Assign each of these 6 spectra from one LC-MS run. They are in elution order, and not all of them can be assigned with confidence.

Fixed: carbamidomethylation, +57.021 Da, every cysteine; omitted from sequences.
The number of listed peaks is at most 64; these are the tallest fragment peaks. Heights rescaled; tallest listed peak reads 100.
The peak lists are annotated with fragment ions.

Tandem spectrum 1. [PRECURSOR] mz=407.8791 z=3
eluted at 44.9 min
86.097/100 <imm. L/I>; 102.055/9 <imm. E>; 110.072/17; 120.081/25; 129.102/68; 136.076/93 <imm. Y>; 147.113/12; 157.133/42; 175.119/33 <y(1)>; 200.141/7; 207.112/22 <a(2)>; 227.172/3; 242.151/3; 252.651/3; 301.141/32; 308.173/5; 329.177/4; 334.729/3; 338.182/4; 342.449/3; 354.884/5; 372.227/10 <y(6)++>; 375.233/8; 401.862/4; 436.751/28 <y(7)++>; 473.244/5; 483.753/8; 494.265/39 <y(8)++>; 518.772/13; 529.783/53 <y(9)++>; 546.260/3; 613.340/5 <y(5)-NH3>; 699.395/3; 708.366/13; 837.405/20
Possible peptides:
* YADELGIERR: probable, 95%
Mods: none
Molecular formula: C52H84N16O18
Cleavages seen: 5 of 9
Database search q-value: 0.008

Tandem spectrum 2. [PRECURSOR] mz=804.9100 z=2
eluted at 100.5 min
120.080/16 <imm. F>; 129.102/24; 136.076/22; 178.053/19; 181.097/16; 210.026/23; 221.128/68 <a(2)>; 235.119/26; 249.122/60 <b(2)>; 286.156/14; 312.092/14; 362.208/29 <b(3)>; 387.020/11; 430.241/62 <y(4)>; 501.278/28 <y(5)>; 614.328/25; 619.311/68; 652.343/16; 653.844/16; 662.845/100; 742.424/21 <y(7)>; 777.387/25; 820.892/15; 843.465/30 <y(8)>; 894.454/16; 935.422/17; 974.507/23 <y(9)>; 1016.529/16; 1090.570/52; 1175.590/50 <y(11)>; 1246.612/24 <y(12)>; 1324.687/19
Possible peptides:
* TFLASNMTLQAPSAR via the M+1 peak: probable, 90%
Mods: none
Molecular formula: C69H114N20O22S
Cleavages seen: 8 of 14

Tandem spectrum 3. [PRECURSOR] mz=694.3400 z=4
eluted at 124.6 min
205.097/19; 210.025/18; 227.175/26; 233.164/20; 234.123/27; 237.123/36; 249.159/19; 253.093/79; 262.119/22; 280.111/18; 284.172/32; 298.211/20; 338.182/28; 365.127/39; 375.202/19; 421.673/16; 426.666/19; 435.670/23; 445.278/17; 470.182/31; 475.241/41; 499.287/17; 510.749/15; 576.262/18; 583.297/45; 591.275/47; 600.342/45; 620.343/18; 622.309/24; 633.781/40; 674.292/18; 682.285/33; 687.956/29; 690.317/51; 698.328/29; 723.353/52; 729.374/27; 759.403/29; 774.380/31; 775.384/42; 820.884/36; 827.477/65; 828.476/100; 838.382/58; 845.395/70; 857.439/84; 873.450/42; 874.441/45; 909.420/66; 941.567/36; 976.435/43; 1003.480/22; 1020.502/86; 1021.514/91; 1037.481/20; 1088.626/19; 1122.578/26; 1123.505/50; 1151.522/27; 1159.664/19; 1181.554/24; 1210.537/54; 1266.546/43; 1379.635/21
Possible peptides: unassigned

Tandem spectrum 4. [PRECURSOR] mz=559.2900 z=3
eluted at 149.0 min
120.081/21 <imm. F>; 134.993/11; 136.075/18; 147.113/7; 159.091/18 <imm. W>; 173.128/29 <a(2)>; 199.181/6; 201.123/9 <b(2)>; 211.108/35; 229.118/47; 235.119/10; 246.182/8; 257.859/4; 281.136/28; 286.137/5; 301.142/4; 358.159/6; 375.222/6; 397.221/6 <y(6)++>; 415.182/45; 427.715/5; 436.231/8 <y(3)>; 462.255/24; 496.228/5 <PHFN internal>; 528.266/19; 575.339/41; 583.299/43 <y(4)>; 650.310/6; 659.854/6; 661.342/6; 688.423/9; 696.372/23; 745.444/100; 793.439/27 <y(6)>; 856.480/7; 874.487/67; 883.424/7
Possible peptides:
* SLPHFNWPLFFNR via the M+1 peak: probable, 85%
Mods: none
Molecular formula: C83H111N21O17
Cleavages seen: 4 of 12

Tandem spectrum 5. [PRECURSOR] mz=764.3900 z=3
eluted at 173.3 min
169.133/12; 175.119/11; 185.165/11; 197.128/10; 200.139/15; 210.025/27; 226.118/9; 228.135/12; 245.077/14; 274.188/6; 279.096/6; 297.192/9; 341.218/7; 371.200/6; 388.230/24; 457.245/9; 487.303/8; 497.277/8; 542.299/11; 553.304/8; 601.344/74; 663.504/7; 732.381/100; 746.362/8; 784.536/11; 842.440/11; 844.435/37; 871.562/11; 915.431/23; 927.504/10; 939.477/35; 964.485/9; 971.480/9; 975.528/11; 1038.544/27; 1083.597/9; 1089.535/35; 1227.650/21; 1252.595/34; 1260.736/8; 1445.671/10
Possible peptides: no reliable match

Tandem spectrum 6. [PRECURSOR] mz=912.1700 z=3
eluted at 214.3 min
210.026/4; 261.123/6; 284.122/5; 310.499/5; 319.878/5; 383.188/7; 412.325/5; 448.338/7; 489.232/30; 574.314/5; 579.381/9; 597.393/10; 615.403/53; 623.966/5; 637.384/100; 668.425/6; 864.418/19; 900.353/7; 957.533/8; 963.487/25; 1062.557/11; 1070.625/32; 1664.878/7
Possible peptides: no peptide assigned

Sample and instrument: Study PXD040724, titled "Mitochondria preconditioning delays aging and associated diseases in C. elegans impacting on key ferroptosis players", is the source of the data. Sample origin: Caenorhabditis elegans. Conditions of this sample: material: whole worms; extract: tryptic digest of worm lysate. Protease for the digest: trypsin. Source instrument: Q Exactive.